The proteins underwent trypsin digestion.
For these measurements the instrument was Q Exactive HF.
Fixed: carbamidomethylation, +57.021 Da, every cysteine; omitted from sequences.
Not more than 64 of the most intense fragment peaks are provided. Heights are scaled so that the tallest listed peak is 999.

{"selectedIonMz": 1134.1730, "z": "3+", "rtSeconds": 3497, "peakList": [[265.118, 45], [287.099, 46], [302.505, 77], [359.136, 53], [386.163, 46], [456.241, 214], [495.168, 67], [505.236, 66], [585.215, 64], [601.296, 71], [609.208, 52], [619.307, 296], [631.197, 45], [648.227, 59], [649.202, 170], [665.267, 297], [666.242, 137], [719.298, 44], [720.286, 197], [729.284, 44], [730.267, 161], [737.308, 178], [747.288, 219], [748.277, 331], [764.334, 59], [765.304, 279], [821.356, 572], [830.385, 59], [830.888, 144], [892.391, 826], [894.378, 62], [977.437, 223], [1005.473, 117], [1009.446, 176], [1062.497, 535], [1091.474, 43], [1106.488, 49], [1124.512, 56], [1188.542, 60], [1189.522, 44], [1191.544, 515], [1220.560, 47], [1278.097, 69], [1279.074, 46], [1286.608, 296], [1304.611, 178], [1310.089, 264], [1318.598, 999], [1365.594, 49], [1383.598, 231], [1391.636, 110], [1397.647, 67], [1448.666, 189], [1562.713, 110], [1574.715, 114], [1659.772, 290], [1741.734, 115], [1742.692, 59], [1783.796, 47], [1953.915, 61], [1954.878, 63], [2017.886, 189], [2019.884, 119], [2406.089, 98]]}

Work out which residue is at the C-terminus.
The residue is arginine (R).

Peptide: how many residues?
32 residues.

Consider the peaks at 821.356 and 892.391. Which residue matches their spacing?
Peak-to-peak difference 71.035; matches alanine (A), residue mass 71.037.

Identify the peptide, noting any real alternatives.
YTDDNGVPTEKYPM(ox)NPNGSIEGIAGVCSADGR [99%]

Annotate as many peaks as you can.
505.236 y5; 665.267 y6; 764.334 y7; 821.356 y8; 892.391 y9; 1005.473 y10; 1062.497 y11; 1191.544 y12; 1304.611 y13; 1391.636 y14; 1448.666 y15; 1562.713 y16; 1659.772 y17; 830.385 y17^2+; 2017.886 y20; 1009.446 y20^2+; 1318.598 y25^2+; 265.118 b2; 495.168 b4; 609.208 b5; 666.242 b6; 765.304 b7; 1220.560 b11; 1383.598 b12; 1741.734 b15; 1286.608 y13-18; 648.227 b6-18; 649.202 b6-17; 747.288 b7-18; 748.277 b7-17; 1365.594 b12-18; 1189.522 b22-18^2+; 1310.089 b25-18^2+; 737.308 a7; 287.099 internal-DNG; 359.136 internal-PM(ox)N; 386.163 internal-DNGV; 456.241 internal-PTEK; 619.307 internal-PTEKY

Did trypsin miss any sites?
1 left uncut: after K11.

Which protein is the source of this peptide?
Phosphoribosylformylglycinamidine synthase (A0A7M7QV66), residues 1247 to 1278.

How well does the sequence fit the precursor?
Referenced to the computed m/z of 1134.1734, the error is -0.3 ppm.